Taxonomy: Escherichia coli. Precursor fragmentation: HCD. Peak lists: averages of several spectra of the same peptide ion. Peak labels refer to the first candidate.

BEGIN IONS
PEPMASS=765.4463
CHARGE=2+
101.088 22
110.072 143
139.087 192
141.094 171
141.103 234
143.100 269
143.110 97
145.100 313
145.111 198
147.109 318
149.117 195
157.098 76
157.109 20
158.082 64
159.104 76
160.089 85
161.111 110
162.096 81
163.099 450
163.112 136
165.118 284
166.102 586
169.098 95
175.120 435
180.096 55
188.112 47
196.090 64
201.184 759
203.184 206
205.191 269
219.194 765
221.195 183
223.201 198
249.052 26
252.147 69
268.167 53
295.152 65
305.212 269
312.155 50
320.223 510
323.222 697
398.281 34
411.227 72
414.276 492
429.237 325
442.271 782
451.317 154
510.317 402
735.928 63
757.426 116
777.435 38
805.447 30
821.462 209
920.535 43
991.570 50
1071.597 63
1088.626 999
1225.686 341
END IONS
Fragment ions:
- 1088.63: y10
- 442.27: b1
- 414.28: a1
- 175.12: y1
- 510.32: y4
- 305.21: cleaved tag
- 821.46: y7
- 110.07: imm(H)
- 411.23: internal VPVD
- 295.15: y2-NH3
- 1071.60: y10-NH3
- 268.17: internal PAV
- 312.16: internal PVD
- 991.57: y9
- 920.54: y8
- 157.11: y1-H2O
Possible peptides:
#1 (itraq8)-HPAVPVDVVHR (secure)
Theoretical neutral mass: 1528.8781 Da | Bond coverage: 6 of 10 | Protein's organism: Escherichia coli | Order not fixed by the main ion series: P5-D7, V8-H10